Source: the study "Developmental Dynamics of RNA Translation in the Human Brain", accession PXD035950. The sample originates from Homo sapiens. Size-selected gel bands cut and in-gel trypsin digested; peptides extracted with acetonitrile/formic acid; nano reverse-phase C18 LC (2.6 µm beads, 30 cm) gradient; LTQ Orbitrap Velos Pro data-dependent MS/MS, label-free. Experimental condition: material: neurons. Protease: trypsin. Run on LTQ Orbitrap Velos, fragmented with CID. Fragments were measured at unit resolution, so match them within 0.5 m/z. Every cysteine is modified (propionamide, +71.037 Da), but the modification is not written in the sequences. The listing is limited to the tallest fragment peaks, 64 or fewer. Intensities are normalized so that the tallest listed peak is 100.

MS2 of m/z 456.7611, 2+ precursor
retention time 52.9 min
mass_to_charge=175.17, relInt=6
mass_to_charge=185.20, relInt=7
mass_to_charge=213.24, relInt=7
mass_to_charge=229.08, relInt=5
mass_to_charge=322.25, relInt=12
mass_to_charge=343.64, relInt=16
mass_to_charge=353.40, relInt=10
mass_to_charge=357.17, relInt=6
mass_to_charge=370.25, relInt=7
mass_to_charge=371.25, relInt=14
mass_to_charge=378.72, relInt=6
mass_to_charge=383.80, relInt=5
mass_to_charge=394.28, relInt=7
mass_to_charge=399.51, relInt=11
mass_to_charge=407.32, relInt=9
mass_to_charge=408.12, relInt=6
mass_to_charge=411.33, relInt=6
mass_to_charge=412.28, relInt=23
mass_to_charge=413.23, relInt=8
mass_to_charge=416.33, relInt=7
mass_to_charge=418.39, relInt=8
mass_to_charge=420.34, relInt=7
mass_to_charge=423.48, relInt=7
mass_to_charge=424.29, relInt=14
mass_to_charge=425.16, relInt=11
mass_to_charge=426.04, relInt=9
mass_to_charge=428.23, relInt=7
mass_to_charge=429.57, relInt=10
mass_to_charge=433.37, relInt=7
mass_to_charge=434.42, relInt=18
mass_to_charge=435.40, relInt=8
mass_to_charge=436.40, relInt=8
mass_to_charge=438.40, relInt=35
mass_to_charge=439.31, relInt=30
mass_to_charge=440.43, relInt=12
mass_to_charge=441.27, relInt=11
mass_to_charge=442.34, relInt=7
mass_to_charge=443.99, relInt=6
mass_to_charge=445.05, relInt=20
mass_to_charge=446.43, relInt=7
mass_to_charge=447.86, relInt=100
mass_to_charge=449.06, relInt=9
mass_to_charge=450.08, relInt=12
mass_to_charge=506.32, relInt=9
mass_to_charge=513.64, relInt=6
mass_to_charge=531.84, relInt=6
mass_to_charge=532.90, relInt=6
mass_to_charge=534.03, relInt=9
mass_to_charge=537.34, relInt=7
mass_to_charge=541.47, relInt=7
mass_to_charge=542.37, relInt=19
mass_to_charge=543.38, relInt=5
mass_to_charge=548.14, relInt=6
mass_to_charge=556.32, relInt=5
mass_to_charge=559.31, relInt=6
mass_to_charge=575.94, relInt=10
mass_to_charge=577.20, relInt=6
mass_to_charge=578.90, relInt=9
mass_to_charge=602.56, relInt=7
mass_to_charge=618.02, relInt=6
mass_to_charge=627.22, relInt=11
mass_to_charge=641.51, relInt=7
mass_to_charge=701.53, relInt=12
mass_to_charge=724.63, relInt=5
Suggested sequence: LASVPAGGAVA, almost certain
Formula: C40H69N11O13 | Precursor error: +0.0 ppm | Matched intensity: 24% | Backbone bonds with an ion: 4 of 10 | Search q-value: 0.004 | From protein: Large ribosomal subunit protein P2 (RPLP2, P05387) | Precursor neutral mass: 911.508 Da | Specificity: one end was not made by the enzyme
Explained peaks:
m/z 447.86: precursor-H2O++
m/z 445.05: y6
m/z 542.37: y7
m/z 371.25: b4
m/z 185.20: b2
m/z 641.51: y8
m/z 543.38: y7 isotope